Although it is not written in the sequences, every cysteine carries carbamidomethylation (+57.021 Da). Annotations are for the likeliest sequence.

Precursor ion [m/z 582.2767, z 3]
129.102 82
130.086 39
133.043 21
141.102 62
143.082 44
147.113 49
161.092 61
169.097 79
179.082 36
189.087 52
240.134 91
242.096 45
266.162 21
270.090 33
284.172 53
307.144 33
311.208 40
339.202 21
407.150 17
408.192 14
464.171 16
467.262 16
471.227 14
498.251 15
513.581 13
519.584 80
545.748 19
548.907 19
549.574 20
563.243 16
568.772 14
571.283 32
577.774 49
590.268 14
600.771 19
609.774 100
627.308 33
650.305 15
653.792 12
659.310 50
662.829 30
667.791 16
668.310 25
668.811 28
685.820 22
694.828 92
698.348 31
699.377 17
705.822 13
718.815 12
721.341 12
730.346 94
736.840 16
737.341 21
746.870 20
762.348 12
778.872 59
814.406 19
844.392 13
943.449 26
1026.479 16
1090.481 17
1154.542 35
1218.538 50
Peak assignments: y1 +K (147.113) | y2 +H (284.172) | y5 +SAE (571.283) | y6 +K (699.377) | y7 +D (814.406) | y8 +E (943.449) | y9 +M(+15.99) (1090.481) | y9^2+ (545.748) | y11 +GA (1218.538) | y11^2+ (609.774) | y12^2+ +V (659.310) | y13^2+ +A (694.828) | y14^2+ +A (730.346) | y15^2+ +P (778.872) | y15^3+ (519.584) | b2 +ST (189.087) | y1-18 (129.102) | y1-17 (130.086) | y2-18 (266.162) | y9-64 (1026.479) | y11-64 (1154.542) | y11-64^2+ (577.774) | y11-18^2+ (600.771) | y12-64^2+ (627.308) | y12-18^2+ (650.305) | y13-64^2+ (662.829) | y13-18^2+ (685.820) | y14-64^2+ (698.348) | y14-18^2+ (721.341) | y15-64^2+ (746.870) | a2 (161.092) | int PA-28 (141.102) | int AA (143.082) | int PA (169.097) | int PAA (240.134) | int PAAV (339.202) | int PAAVGA (467.262)
Candidate: STPAAVGAM(+15.99)EDKSAEHK
P(correct): 99%
PTMs: oxidation on M9; Elemental formula: C71H117N21O28S; Calculated monoisotopic mass: 1743.8098 Da; Cleavages seen: 12 of 16; Protein match: Testin (TES, Q9UGI8); Location: 214-230; Species: Homo sapiens; Observed mass: 1743.808 Da; Order taken from the database: S1-T2, G7-A8, S13-E15

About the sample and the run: The sample originates from Homo sapiens. Conditions of this sample: clinical group: histologically normal; time: fetal; material: gut; extract: basic reversed-phase peptide fractionation; method: basic reversed-phase fractionation, LTQ Orbitrap Elite; fraction: 24. Digested with trypsin. Fragmentation mode: HCD.